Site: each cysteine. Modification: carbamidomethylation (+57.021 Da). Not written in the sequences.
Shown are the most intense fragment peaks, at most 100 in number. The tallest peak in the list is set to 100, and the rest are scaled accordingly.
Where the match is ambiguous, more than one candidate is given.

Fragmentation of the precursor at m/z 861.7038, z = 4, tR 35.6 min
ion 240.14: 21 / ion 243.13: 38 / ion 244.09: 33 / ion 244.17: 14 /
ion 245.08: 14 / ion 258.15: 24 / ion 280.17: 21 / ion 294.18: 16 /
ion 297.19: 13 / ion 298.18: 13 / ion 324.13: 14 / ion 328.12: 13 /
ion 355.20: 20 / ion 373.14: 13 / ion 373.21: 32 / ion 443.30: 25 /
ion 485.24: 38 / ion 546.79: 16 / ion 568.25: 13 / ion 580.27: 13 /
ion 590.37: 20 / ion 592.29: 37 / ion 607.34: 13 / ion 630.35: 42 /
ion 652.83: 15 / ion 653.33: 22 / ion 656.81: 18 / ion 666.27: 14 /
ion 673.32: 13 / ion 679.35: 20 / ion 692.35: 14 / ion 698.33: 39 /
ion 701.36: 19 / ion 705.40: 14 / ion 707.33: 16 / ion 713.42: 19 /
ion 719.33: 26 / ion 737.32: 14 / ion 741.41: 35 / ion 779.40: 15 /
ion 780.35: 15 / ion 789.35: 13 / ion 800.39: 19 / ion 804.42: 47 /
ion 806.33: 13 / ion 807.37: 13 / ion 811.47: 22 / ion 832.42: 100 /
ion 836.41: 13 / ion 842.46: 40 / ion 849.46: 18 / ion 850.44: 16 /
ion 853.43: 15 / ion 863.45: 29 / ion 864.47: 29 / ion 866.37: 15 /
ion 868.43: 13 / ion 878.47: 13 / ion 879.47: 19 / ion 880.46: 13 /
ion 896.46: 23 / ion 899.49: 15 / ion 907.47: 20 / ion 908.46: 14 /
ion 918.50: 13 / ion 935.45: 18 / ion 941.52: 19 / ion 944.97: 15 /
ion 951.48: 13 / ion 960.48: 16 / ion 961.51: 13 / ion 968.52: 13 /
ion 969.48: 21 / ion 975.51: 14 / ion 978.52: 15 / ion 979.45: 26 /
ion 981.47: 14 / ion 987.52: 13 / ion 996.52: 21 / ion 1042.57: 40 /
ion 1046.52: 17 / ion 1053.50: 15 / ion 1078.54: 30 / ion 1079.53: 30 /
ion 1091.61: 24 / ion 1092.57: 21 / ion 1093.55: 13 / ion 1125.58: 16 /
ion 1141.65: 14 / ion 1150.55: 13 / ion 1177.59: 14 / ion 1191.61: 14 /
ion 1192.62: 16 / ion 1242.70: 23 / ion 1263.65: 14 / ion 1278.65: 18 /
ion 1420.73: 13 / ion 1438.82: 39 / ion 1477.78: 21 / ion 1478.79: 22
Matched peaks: 243.13 b2, 443.30 y4, 590.37 y5, 705.40 y6, 842.46 y7, 941.52 y8, 1042.57 y9, 1092.57 b20-18^2, 1141.65 y10, 1192.62 b22-18^2, 1242.70 y11, 1438.82 y13
Top candidate: LENEETVVLEAHEVQGDIPVTVTVHDFPAKK - strong, 90%
Chemical formula: C153H243N39O51; Mass error: +7.0 ppm; Explained intensity: 15%; Bonds covered: 10 of 30; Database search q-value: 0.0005; Protein: Complement C3 (C3, P12387); Residues: 36-66; Organism: Cavia porcellus; Measured neutral mass: 3442.786 Da

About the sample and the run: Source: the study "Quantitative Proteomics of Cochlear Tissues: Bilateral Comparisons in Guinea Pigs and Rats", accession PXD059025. The study covers Rattus norvegicus and Cavia porcellus. The sample: run type: fraction series; material: cochlea (whole tissue); health: healthy; extract: SDS-PAGE in-gel trypsin digest; fraction: gel slice 4. The protein sample was treated with trypsin for digestion. Instrument and fragmentation method: Q Exactive, HCD.